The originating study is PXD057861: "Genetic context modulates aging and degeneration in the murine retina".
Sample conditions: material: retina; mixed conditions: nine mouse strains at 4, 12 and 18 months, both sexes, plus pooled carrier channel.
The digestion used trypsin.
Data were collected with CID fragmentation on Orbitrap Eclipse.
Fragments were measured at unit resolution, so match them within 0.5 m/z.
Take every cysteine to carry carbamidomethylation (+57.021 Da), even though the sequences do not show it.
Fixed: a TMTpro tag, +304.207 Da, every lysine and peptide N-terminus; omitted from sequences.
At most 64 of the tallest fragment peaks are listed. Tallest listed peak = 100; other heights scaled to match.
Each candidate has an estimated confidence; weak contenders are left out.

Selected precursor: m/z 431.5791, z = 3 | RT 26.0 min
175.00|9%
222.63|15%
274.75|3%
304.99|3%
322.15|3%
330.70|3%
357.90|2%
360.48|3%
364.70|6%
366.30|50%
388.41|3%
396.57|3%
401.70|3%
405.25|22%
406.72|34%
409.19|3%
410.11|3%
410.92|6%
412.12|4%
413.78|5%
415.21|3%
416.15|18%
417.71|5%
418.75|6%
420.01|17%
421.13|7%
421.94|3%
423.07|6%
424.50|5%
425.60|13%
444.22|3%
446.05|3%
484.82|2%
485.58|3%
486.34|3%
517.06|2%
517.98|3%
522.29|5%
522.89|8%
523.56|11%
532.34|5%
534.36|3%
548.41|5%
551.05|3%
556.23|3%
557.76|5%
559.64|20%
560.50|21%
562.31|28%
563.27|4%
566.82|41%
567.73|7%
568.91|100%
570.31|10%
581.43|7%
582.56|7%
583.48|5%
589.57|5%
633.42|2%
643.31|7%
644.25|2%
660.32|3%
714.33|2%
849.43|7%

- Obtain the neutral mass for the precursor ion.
  1291.715 Da = 3 × (m/z − 1.00728).

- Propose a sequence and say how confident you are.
  QEASELRR
How sure: 90%

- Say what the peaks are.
  366.30 y6^2+; 562.31 b2; 405.25 a1; 559.64 b7^2+; 416.15 b5-18^2+; 222.63 y3^2+; 175.00 y1; 849.43 b5; 563.27 b2 isotope; 444.22 y3; 534.36 a2; 330.70 y5^2+; 660.32 y5; 633.42 b3

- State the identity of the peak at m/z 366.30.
  m/z 366.30 is assigned as y6^2+, that is, the last 6 residues (ASELRR), charge 2+.